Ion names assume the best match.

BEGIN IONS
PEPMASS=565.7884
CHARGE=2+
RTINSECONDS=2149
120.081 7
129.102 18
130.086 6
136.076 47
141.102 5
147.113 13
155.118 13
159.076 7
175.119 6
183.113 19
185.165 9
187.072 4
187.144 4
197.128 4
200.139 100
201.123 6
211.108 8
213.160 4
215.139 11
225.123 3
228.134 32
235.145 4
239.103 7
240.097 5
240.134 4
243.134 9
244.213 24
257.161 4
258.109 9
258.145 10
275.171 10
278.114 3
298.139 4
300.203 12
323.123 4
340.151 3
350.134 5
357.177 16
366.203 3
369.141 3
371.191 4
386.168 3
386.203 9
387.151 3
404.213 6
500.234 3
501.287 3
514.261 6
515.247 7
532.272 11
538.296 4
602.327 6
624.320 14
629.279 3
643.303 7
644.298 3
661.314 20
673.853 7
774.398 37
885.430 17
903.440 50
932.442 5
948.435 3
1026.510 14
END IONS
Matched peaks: 129.102 (y1-H2O+), 130.086 (y1-NH3+), 147.113 (y1+), 200.139 (a2+), 211.108 (b2-NH3+), 215.139 (int. LE-CO), 225.123 (int. LE-H2O), 228.134 (b2+), 240.097 (int. EQ-H2O), 243.134 (int. LE), 257.161 (y2-H2O+), 258.109 (int. EQ), 258.145 (y2-NH3+), 275.171 (y2+), 340.151 (b3-NH3+), 357.177 (b3+), 369.141 (int. EQE-H2O), 371.191 (int. LEQ), 386.168 (int. QEQ), 386.203 (y3-H2O+), 387.151 (int. EQE), 404.213 (y3+), 500.234 (int. ELEQ), 514.261 (y4-H2O+), 515.247 (y4-NH3+), 532.272 (y4+), 643.303 (y5-H2O+), 661.314 (y5+), 774.398 (y6+), 885.430 (y7-H2O+), 903.440 (y7+)
Possible sequences:
* NLELEQEQK - very strong
Precursor error: +0.6 ppm
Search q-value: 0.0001
Species: Entamoeba histolytica
Residues whose order the peaks leave open: N1-L2

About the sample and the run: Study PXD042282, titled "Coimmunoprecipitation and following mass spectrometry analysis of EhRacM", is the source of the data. The material is from Entamoeba histolytica HM-1:IMSS. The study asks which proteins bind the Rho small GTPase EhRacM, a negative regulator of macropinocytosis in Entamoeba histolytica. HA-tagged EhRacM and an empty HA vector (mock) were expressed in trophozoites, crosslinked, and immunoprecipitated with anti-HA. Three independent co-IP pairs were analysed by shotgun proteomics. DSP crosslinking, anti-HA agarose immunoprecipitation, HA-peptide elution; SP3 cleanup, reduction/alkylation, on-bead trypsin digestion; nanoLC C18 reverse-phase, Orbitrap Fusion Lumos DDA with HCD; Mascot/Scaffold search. Experimental condition: strain: HM-1:IMSS; material: trophozoites; genotype: HA-EhRacM overexpression; treatment: DSP crosslinking; medium: BIS medium; extract: anti-HA co-immunoprecipitation eluate. Digestion was done with trypsin. Spectra from Orbitrap Fusion Lumos.